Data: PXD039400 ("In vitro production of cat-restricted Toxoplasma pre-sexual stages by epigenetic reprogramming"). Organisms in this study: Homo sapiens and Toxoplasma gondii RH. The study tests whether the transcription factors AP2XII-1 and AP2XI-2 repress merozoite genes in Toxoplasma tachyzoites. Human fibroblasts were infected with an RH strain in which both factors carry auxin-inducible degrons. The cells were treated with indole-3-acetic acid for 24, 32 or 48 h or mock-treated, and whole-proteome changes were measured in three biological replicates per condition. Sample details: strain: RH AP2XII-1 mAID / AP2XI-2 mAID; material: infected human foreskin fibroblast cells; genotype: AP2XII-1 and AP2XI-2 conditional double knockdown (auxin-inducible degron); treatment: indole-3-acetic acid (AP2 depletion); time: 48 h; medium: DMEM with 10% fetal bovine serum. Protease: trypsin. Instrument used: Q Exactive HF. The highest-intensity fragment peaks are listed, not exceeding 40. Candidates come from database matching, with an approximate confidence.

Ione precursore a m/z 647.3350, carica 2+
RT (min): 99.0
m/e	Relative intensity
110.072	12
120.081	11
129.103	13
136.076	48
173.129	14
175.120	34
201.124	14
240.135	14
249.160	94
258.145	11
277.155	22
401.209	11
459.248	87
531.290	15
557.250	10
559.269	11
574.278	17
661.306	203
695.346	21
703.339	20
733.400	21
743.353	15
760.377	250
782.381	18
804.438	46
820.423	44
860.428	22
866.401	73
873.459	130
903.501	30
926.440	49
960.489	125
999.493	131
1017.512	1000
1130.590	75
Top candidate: YIGSLVSDFHR
Match confidence: high, 99%
Mods: none
Calculated mass: 1292.6513 Da
Error: +3.2 ppm
Backbone bonds with an ion: 9 of 10
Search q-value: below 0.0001
Source protein: fructose-bisphosphatase (BN1205_004290, A0A0F7VES8)
Annotation:
  175.120 y1+
  459.248 y3+
  574.278 y4+
  661.306 y5+
  760.377 y6+
  873.459 y7+
  960.489 y8+
  1017.512 y9+
  1130.590 y10+
  277.155 b2+
  557.250 y4-NH3+
  743.353 y6-NH3+
  999.493 y9-H2O+
  249.160 a2+
  173.129 int(SL-CO)
  201.124 int(SL)
  240.135 int(IGS-H2O)
  258.145 int(IGS)
  110.072 imm H
  120.081 imm F
  136.076 imm Y